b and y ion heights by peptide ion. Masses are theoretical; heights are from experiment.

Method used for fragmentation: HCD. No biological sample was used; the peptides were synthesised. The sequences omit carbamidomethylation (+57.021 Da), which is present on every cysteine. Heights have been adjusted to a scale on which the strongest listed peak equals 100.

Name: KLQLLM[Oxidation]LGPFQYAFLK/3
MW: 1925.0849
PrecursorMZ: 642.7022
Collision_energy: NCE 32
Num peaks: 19
147.113 36 y1+
260.197 24 y2+
298.710 11 b5++
370.245 9 b3+
372.228 57 b6++
407.265 20 y3+
478.302 22 y4+
483.329 23 b4+
507.276 59 y8++
596.413 70 b5+
641.366 46 y5+
743.448 76 b6+
769.424 35 y6+
856.532 10 b7+
913.554 41 b8+
916.493 32 y7+
1013.545 100 y8+
1070.567 45 y9+
1183.651 10 y10+

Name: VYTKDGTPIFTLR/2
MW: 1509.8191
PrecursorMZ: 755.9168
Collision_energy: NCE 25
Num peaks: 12
175.119 34 y1+
263.139 12 b2+
364.187 15 b3+
574.327 18 y10++
607.309 21 b5+
624.851 100 y11++
706.383 35 y12++
746.456 65 y6+
765.378 18 b7+
904.525 39 y8+
1019.552 87 y9+
1248.695 18 y11+

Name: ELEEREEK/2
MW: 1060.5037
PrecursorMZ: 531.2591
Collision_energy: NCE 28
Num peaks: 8
147.113 73 y1+
243.134 20 b2+
276.155 48 y2+
410.196 20 y6++
466.738 78 y7++
786.363 50 b6+
819.384 100 y6+
915.405 23 b7+

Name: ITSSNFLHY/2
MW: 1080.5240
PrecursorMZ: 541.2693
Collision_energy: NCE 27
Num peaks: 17
182.081 1 y1+
215.139 36 b2+
302.171 1 b3+
319.140 23 y2+
390.687 1 y6++
432.224 7 y3+
434.203 2 y7++
450.732 1 b8++
484.727 5 y8++
503.246 1 b5+
579.293 5 y4+
650.314 1 b6+
693.336 7 y5+
780.367 14 y6+
867.400 100 y7+
900.457 1 b8+
968.447 53 y8+

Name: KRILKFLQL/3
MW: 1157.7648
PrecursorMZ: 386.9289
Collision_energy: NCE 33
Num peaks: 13
132.102 100 y1+
256.189 2 b4++
260.160 3 y2+
285.203 13 b2+
320.237 14 b5++
393.771 25 b6++
398.287 7 b3+
437.792 3 y7++
450.313 34 b7++
511.371 59 b4+
514.342 3 b8++
639.466 39 b5+
786.535 17 b6+

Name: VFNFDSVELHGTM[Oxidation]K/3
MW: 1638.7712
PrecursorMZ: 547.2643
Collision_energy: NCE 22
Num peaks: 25
147.113 1 y1+
247.144 19 b2+
294.148 1 y2+
295.142 1 y5++
351.684 1 y6++
361.187 5 b3+
395.196 1 y3+
416.205 1 y7++
452.217 2 y4+
465.739 1 y8++
508.255 1 b4+
509.255 4 y9++
566.769 13 y10++
589.276 2 y5+
623.282 1 b5+
640.303 20 y11++
673.822 1 b12++
697.324 100 y12++
702.360 1 y6+
770.859 26 y13++
831.403 2 y7+
930.471 1 y8+
938.425 1 b8+
1017.503 1 y9+
1132.530 1 y10+

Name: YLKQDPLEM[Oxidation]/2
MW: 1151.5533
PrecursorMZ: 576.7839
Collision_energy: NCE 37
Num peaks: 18
166.053 100 y1+
277.155 10 b2+
295.096 18 y2+
324.671 4 b5++
373.198 7 b6++
405.250 4 b3+
408.180 4 y3+
495.252 2 y8++
505.233 30 y4+
533.308 14 b4+
620.260 3 y5+
648.335 31 b5+
745.388 8 b6+
748.318 1 y6+
858.472 7 b7+
876.413 12 y7+
987.515 3 b8+
989.497 2 y8+

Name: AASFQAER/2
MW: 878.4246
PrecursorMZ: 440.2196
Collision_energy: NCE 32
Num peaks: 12
143.081 32 b2+
175.119 31 y1+
230.114 10 b3+
252.132 2 y4++
304.162 6 y2+
325.666 6 y5++
369.182 1 y6++
375.199 39 y3+
503.257 68 y4+
650.326 40 y5+
737.358 100 y6+
808.395 12 y7+

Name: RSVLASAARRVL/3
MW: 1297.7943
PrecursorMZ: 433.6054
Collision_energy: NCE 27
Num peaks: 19
132.102 25 y1+
228.650 7 b4++
231.170 8 y2+
244.140 5 b2+
264.169 13 b5++
307.685 10 b6++
343.203 52 b7++
343.209 52 b3+
387.271 19 y3+
422.262 39 y8++
456.293 86 b4+
456.772 13 b9++
478.804 14 y9++
527.330 69 b5+
528.338 45 y10++
534.823 7 b10++
571.854 100 y11++
614.362 30 b6+
685.399 13 b7+

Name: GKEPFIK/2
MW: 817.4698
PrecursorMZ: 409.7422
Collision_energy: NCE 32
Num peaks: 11
147.113 79 y1+
186.124 86 b2+
260.197 79 y2+
315.166 56 b3+
381.231 5 y6++
407.265 31 y3+
412.219 6 b4+
504.318 100 y4+
559.287 21 b5+
633.361 30 y5+
672.372 5 b6+